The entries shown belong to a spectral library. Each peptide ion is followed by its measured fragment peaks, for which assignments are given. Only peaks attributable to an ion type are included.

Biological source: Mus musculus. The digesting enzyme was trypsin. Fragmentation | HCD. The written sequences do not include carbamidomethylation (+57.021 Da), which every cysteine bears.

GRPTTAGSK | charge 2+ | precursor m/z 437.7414
112.087 [103](Imm-R-NH3) 129.103 [999](y1-H2O) 130.087 [354](y1-NH3) 147.113 [368](y1)
197.104 [264](b2-NH3) 214.130 [105](b2) 216.134 [59](y2-H2O) 234.145 [79](y2)
291.166 [88](y3) 428.735 [62](precursor-H2O^2+) 513.279 [57](b5) 556.321 [74](a6)
584.316 [69](b6) 613.341 [76](a7) 641.337 [127](b7) 661.353 [111](y7)
700.374 [160](a8) 728.365 [83](b8)
Estimated probability: 99%

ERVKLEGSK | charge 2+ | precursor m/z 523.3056
101.108 [55](Imm-K) 102.055 [60](a1) 129.102 [999](y1-H2O) 130.086 [520](y1-NH3)
147.113 [573](y1) 216.135 [148](y2-H2O) 234.145 [338](y2) 268.141 [55](b2-H2O)
269.124 [107](b2-NH3) 273.156 [36](y3-H2O) 286.152 [83](b2) 291.166 [231](y3)
304.697 [71](b5-H2O^2+) 402.201 [51](y4-H2O) 420.209 [97](y4) 450.250 [54](b8^2+)
458.783 [99](y8^2+) 513.314 [106](b4) 514.298 [168](precursor-H2O^2+) 514.793 [63](precursor-NH3^2+)
533.294 [62](y5) 598.405 [70](a5) 608.387 [43](b5-H2O) 626.399 [69](b5)
727.447 [83](a6) 755.441 [161](b6) 760.453 [37](y7) 784.469 [51](a7)
812.463 [99](b7) 871.502 [68](a8) 881.483 [75](b8-H2O) 899.495 [65](b8)
Estimated probability: 99%

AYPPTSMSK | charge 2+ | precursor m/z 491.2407
104.053 [46](Imm-M) 129.102 [452](y1-H2O) 130.086 [169](y1-NH3) 136.076 [999](Imm-Y)
147.113 [218](y1) 171.113 [39](int. PT-CO) 199.108 [46](int. PT) 207.113 [436](a2)
216.134 [39](y2-H2O) 234.145 [102](y2) 235.108 [63](b2) 268.129 [47](y5-H2O^2+)
286.140 [51](int. PTS) 325.662 [124](y6^2+) 365.184 [81](y3) 374.189 [267](y7^2+)
383.192 [40](int. PPTS) 452.217 [90](y4) 514.233 [33](int. PPTSM) 553.265 [83](y5)
601.262 [32](int. PPTSMS) 632.307 [39](y6-H2O) 650.318 [428](y6) 729.359 [32](y7-H2O)
747.370 [295](y7)
Estimated probability: 99%